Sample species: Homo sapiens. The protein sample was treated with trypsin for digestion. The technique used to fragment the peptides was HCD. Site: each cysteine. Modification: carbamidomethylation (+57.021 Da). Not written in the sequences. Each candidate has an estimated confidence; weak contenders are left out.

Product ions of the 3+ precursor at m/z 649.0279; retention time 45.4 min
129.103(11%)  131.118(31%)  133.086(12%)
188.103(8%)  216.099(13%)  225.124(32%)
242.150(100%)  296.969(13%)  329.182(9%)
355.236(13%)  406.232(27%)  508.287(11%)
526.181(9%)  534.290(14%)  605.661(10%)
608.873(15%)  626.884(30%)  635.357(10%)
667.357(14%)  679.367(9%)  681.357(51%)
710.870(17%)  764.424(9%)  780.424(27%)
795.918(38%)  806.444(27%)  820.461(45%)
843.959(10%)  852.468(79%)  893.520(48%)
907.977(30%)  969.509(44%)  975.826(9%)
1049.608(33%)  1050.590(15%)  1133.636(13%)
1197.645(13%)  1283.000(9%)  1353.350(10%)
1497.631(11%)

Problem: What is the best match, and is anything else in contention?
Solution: IQLAVSHM(ox)GVLVFQGTTK
Confidence: 0.99
Not ruled out: -

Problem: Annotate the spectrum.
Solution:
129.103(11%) [y1-H2O]  131.118(31%) [n/a]  133.086(12%) [n/a]
188.103(8%) [n/a]  216.099(13%) [n/a]  225.124(32%) [b2-NH3]
242.150(100%) [b2]  296.969(13%) [n/a]  329.182(9%) [n/a]
355.236(13%) [b3]  406.232(27%) [y4]  508.287(11%) [n/a]
526.181(9%) [n/a]  534.290(14%) [y5]  605.661(10%) [n/a]
608.873(15%) [n/a]  626.884(30%) [n/a]  635.357(10%) [y12-CH4SO(2+)]
667.357(14%) [y12(2+)]  679.367(9%) [n/a]  681.357(51%) [y6]
710.870(17%) [y13(2+)]  764.424(9%) [n/a]  780.424(27%) [y7]
795.918(38%) [y15(2+)]  806.444(27%) [n/a]  820.461(45%) [y16-CH4SO(2+)]
843.959(10%) [y16-NH3(2+)]  852.468(79%) [y16(2+)]  893.520(48%) [y8]
907.977(30%) [y17-NH3(2+)]  969.509(44%) [n/a]  975.826(9%) [n/a]
1049.608(33%) [y10]  1050.590(15%) [n/a]  1133.636(13%) [n/a]
1197.645(13%) [n/a]  1283.000(9%) [n/a]  1353.350(10%) [n/a]
1497.631(11%) [n/a]

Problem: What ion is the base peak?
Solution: The identity of the m/z 242.150 peak is b2: the first 2 residues (IQ), charge 1+.

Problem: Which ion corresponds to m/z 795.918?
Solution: mz=795.918; ion=y15(2+); description=the last 15 residues (AVSHMGVLVFQGTTK), charge 2+

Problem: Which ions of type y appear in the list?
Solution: y4, y5, y6, y7, y8, y10, y12, y13, y15 and y16.

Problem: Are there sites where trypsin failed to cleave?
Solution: Count: 0.